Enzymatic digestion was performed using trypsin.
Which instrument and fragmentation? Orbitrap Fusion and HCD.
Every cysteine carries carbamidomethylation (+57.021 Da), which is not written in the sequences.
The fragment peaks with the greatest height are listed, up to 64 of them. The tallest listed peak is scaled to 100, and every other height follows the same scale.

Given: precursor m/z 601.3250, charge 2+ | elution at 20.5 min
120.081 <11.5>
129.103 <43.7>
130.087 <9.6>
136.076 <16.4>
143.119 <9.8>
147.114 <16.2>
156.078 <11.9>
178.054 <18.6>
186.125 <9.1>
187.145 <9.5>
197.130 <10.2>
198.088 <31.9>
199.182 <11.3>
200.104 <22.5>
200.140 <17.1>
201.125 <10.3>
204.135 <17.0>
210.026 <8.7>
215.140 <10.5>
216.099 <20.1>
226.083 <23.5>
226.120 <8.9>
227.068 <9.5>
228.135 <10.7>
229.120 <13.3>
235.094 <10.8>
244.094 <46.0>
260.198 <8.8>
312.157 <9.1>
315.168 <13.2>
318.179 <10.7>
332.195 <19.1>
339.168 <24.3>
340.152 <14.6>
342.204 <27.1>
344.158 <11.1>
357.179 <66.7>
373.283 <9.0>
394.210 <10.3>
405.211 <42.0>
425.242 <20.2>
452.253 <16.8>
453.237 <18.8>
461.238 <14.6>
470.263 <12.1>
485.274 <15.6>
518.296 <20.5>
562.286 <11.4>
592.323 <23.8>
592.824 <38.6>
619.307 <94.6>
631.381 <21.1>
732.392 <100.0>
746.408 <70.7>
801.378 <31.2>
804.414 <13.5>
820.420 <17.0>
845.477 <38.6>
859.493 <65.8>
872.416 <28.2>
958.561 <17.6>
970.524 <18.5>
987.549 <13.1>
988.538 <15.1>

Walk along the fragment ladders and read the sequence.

The precursor appears at m/z 601.3250 with charge 2+; its neutral mass is 1200.635 Da.

y series, read from the C-terminus, beginning at water plus a proton (19.018):
y1 147.114: +128.096 = K
y2 204.135: +57.021 = G
y3 332.195: +128.060 = Q
y4 461.238: +129.043 = E
y5 562.286: +101.048 = T
y6 619.307: +57.021 = G
y7 732.392: +113.085 = L/I
y8 845.477: +113.085 = L/I
y9 958.561: +113.084 = L/I
Gap between the last y ion and the whole peptide (MH+): 243.08 = a gap, perhaps D + Q, or E + N, or G + W

In the b series, reading runs from the N-terminus and begins at a proton (1.007):
b2 244.094: +243.087 = a gap, perhaps D + Q, or E + N, or G + W
b3 357.179: +113.085 = L/I
b4 470.263: +113.084 = L/I

Result: {243.087}LLLGTEQGK, incomplete where a mass is shown. L is written for L/I.

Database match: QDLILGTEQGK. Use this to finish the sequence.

243.087 Da is QD, whose residues add up to 243.086.
The whole peptide comes to 1200.635 Da, against 1200.635 measured.

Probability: 0.99
Fragment matches: 147.11 = y1; 204.14 = y2; 332.20 = y3; 461.24 = y4; 562.29 = y5; 619.31 = y6; 732.39 = y7; 845.48 = y8; 958.56 = y9; 244.09 = b2; 357.18 = b3; 470.26 = b4; 129.10 = y1-H2O; 130.09 = y1-NH3; 186.13 = y2-H2O; 315.17 = y3-NH3; 226.08 = b2-H2O; 227.07 = b2-NH3; 339.17 = b3-H2O; 340.15 = b3-NH3; 452.25 = b4-H2O; 453.24 = b4-NH3; 216.10 = a2; 592.32 = prec-H2O^2; 201.13 = internal DL-CO; 229.12 = internal DL; 342.20 = internal DLI